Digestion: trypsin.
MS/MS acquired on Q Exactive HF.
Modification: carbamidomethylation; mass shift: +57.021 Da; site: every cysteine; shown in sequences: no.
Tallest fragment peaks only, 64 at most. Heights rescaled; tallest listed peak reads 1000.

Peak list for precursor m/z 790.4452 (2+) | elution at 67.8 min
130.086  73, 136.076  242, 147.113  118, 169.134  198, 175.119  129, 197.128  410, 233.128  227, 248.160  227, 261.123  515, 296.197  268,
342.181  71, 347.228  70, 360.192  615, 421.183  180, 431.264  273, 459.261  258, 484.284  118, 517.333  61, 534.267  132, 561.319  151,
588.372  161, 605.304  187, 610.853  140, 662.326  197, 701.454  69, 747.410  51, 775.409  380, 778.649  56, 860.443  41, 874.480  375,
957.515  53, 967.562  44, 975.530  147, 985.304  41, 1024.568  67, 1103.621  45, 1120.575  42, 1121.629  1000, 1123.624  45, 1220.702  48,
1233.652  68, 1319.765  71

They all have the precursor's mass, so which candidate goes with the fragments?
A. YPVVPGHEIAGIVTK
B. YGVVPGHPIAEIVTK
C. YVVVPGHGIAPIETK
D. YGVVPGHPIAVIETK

Select A (YPVVPGHEIAGIVTK). A count of matched b and y ions gives 19 for A, 5 for B, 2 for C and 2 for D.

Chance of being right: 99%
Annotation:
147.113: y1
248.160: y2
347.228: y3
517.333: y5
588.372: y6
701.454: y7
967.562: y9
484.284: y9^2
1024.568: y10
1121.629: y11
561.319: y11^2
1220.702: y12
610.853: y12^2
1319.765: y13
261.123: b2
360.192: b3
459.261: b4
1120.575: b11
1233.652: b12
130.086: y1-NH3
1103.621: y11-H2O
342.181: b3-H2O
233.128: a2
431.264: a4
169.134: internal PV-CO
197.128: internal PV
296.197: internal PVV
421.183: internal PGHE
534.267: internal PGHEI
605.304: internal PGHEIA
136.076: imm. Y